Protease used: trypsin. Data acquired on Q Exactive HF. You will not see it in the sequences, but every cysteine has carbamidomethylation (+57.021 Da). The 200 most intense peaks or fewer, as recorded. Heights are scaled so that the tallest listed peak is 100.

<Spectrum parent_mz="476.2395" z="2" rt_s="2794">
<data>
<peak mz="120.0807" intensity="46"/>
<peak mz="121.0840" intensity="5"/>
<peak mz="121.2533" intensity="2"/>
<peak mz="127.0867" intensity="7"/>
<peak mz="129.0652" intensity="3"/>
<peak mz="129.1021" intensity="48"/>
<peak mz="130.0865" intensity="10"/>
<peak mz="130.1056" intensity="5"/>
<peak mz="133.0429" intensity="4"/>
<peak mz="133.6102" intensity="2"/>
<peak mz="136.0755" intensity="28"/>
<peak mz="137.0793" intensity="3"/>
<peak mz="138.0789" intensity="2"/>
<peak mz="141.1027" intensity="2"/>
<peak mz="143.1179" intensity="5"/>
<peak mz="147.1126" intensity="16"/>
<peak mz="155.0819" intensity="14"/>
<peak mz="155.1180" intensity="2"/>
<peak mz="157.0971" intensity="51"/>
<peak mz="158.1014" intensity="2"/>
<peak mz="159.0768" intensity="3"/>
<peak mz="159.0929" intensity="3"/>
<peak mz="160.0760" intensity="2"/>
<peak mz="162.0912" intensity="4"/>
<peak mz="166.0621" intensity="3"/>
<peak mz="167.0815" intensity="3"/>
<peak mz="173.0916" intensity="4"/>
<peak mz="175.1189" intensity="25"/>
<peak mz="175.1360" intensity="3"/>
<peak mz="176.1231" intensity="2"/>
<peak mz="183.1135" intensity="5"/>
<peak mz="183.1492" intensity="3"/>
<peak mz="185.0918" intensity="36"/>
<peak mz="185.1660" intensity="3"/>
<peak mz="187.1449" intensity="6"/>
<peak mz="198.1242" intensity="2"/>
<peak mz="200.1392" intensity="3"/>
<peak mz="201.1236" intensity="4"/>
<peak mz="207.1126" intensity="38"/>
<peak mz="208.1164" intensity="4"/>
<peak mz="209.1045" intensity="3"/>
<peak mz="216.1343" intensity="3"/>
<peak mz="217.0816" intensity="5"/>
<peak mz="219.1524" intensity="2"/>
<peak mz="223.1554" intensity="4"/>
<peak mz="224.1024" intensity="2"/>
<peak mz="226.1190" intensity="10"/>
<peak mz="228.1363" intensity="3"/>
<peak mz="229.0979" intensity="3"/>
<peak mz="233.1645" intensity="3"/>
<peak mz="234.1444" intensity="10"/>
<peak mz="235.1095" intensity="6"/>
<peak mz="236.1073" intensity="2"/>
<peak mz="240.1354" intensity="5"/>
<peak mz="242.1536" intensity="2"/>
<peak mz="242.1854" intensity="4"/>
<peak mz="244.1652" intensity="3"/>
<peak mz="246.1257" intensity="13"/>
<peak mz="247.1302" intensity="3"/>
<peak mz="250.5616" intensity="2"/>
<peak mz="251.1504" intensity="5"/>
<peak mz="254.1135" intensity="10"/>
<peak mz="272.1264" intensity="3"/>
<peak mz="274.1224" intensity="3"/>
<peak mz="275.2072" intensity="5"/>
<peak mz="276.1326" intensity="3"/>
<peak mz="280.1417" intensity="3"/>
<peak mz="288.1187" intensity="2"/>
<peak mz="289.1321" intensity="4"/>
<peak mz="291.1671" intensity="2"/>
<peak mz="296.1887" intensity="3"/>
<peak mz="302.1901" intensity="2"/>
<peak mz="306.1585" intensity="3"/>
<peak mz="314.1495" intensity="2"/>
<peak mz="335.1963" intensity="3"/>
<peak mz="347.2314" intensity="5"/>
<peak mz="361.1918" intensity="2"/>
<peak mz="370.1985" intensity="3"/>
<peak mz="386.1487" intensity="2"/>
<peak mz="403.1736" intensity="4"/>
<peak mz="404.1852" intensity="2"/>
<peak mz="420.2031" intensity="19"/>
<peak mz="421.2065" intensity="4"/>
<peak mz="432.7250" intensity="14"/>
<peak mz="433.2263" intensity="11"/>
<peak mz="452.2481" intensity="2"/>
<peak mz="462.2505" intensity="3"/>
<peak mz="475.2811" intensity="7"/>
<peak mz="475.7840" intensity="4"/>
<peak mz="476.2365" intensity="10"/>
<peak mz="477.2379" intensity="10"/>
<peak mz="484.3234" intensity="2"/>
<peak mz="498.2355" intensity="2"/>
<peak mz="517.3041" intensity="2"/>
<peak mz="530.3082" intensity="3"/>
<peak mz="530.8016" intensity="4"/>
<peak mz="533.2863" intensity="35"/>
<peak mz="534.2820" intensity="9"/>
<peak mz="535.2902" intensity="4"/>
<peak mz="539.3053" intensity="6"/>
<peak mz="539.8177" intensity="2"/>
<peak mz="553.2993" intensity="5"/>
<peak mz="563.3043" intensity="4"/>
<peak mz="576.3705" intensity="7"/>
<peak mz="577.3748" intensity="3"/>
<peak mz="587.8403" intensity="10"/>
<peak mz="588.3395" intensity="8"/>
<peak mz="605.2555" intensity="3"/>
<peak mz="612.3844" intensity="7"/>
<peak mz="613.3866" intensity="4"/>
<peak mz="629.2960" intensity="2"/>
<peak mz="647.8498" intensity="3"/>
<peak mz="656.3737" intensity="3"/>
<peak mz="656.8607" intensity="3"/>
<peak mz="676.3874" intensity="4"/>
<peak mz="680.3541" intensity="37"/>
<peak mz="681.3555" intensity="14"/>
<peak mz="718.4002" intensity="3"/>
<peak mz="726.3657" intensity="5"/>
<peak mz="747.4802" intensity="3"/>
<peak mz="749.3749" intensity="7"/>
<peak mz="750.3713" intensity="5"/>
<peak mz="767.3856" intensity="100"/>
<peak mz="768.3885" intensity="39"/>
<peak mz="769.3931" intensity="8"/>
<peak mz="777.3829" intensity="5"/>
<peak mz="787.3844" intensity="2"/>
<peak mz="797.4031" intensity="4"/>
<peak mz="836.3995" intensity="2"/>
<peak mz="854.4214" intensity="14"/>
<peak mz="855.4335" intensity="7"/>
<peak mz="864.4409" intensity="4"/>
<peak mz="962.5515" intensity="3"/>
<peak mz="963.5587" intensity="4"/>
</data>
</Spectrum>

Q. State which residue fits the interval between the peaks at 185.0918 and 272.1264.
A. Observed 87.0346, residue mass 87.0320, matched to serine (S).

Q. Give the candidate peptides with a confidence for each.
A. SPSFINMR (99%)

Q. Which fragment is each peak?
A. Imm-F = 120.0807, Imm-F M+1 = 121.0840, a2 = 157.0971, a2 M+1 = 158.1014, b2-H2O = 167.0815, y1 = 175.1189, y1 M+1 = 176.1231, b2 = 185.0918, internal IN-CO = 200.1392, internal SF-CO = 207.1126, internal SF-CO M+1 = 208.1164, internal IN = 228.1363, internal SF = 235.1095, b3-H2O = 254.1135, b3 = 272.1264, y2-NH3 = 289.1321, y2 = 306.1585, y3-NH3 = 403.1736, y3 = 420.2031, y3 M+1 = 421.2065, y7^2 = 432.7250, y7^2 M+1 = 433.2263, prec^2 = 476.2365, y4 = 533.2863, b6-NH3 = 629.2960, y5 = 680.3541, y5 M+1 = 681.3555, y6-H2O = 749.3749, y6-H2O M+1 = 750.3713, y6 = 767.3856, y6 M+1 = 768.3885, y6 M+2 = 769.3931, y7 = 864.4409

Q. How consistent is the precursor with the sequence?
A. Taking 476.2395 as the calculated m/z, the error equals +0.1 ppm.

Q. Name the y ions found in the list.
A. y1, y2, y3, y4, y5, y6 and y7.

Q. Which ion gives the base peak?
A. Peak at m/z 767.3856, assigned y6: the last 6 residues (SFINMR), charge 1+.